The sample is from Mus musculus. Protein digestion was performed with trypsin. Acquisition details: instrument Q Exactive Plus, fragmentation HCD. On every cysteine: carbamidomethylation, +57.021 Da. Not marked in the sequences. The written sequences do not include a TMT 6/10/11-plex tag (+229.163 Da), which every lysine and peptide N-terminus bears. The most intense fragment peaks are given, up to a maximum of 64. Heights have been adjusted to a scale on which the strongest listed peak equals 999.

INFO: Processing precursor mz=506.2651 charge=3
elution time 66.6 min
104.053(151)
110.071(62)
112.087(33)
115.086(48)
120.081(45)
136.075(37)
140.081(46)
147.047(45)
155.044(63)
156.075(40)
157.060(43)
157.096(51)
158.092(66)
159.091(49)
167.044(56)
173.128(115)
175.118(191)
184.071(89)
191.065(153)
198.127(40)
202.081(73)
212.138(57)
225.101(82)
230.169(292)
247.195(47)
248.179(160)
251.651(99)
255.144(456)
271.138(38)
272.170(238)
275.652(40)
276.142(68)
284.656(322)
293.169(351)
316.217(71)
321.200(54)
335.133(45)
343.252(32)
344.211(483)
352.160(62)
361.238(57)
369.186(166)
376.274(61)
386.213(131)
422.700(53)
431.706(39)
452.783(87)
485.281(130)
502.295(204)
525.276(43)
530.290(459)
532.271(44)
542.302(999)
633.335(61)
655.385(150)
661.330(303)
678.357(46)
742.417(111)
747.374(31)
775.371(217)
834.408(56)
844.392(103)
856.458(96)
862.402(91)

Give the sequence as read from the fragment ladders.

The neutral mass of the precursor (m/z 506.2651, 3+) is 1515.773 Da.

y ions read from the C-terminal end; the starting point is water plus a proton (19.018):
y1 175.118: +156.100 = R
y2 272.170: +97.052 = P
y3 386.213: +114.043 = N
y4 485.281: +99.068 = V
y5 542.302: +57.021 = G
y6 655.385: +113.083 = L/I
y7 742.417: +87.032 = S
y8 856.458: +114.041 = N
Between the last y ion and the whole peptide (MH+): 660.32 = an unassigned stretch

b-ion ladder, read starting at the N-terminus, from a single proton (1.007):
b1 344.211: +343.204 = N with the terminal +229.16
b2 530.290: +186.079 = W
b3 661.330: +131.040 = M
b4 775.371: +114.041 = N
b5 862.402: +87.031 = S

We match the spectrum to NWMNSLGVNPR, calculated mass 1515.782 Da. The ladders do not distinguish L from I.

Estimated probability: 99%
Fragment assignments:
mz,ion
104.053,immonium M
112.087,immonium R-17
157.096,int(GV)
158.092,y(1)-17
159.091,immonium W
175.118,y(1)
184.071,int(NS-18)
202.081,int(NS)
230.169,cleaved tag
255.144,y(2)-17
271.138,int(GVN)
272.170,y(2)
316.217,a(1)
344.211,b(1)
369.186,y(3)-17
386.213,y(3)
485.281,y(4)
502.295,a(2)
525.276,y(5)-17
530.290,b(2)
542.302,y(5)
633.335,a(3)
655.385,y(6)
661.330,b(3)
742.417,y(7)
747.374,a(4)
775.371,b(4)
834.408,a(5)
844.392,b(5)-18
856.458,y(8)
862.402,b(5)